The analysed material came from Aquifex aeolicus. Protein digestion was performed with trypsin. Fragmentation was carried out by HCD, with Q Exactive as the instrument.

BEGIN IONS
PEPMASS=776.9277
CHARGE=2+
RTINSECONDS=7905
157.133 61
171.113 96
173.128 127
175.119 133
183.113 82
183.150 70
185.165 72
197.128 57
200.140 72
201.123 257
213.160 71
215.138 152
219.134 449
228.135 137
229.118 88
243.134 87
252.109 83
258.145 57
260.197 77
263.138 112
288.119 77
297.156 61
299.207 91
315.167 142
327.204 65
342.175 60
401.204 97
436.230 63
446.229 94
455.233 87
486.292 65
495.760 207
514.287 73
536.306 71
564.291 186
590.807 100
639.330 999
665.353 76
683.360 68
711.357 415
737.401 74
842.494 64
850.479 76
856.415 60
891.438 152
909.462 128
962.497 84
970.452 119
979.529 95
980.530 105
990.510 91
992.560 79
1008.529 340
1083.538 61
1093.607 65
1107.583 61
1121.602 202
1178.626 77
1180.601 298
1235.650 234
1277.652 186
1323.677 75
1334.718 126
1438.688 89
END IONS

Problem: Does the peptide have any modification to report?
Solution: Nope.

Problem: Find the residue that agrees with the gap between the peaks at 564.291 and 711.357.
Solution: The gap comes to 147.066. The residue that fits is phenylalanine (F), residue mass 147.068.

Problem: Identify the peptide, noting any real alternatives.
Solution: HNLAQFPTVIGGVTV
How sure: 99%

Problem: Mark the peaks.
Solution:
y_2-H2O 201.123
y_2 219.134
IGG internal 228.135
b_2 252.109
GVT internal 258.145
GGVT internal 315.167
VIGG internal 327.204
b_4 436.230
b_8-H2O 2+ 446.229
b_8 2+ 455.233
b_9-H2O 2+ 495.760
b_5 564.291
a_6 683.360
b_6 711.357
y_9 842.494
b_8-H2O 891.438
b_8 909.462
a_9 980.530
b_9-H2O 990.510
b_9 1008.529
b_10 1121.602
b_11 1178.626
b_12 1235.650
b_13 1334.718

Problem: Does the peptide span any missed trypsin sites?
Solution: None.